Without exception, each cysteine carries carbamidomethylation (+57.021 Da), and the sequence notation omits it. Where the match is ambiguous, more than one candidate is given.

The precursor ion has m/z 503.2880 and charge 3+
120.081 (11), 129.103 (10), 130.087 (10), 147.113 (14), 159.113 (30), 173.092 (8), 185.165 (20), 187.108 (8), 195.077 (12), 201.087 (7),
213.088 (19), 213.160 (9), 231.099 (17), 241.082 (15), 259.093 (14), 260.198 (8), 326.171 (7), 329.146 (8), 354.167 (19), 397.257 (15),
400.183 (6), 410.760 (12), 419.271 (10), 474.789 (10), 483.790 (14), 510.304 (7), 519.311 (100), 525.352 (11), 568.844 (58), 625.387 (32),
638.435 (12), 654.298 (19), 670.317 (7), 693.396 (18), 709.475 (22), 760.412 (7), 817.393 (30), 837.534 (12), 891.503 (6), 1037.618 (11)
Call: EELVAEQAIKHLK (50%); alternatively EELVAEQALKHLK (50%)
Identified fragments for the leading candidate: 147.113 = y(1)+ +K, 260.198 = y(2)+ +L, 397.257 = y(3)+ +H, 525.352 = y(4)+ +K, 638.435 = y(5)+ +I, 709.475 = y(6)+ +A, 837.534 = y(7)+ +Q, 419.271 = y(7)++, 483.790 = y(8)++ +E, 1037.618 = y(9)+ +A, 519.311 = y(9)++, 568.844 = y(10)++ +V, 625.387 = y(11)++ +L, 259.093 = b(2)+ +EE, 129.103 = y(1)-H2O+, 130.087 = y(1)-NH3+, 410.760 = y(7)-NH3++, 474.789 = y(8)-H2O++, 510.304 = y(9)-H2O++, 241.082 = b(2)-H2O+, 354.167 = b(3)-H2O+, 231.099 = a(2)+, 173.092 = int AE-CO, 185.165 = int LV-CO, 201.087 = int AE, 213.160 = int LV, 329.146 = int AEQ, 400.183 = int AEQA

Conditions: organism=Homo sapiens. Digestion of the proteins employed trypsin. Fragmentation method: HCD.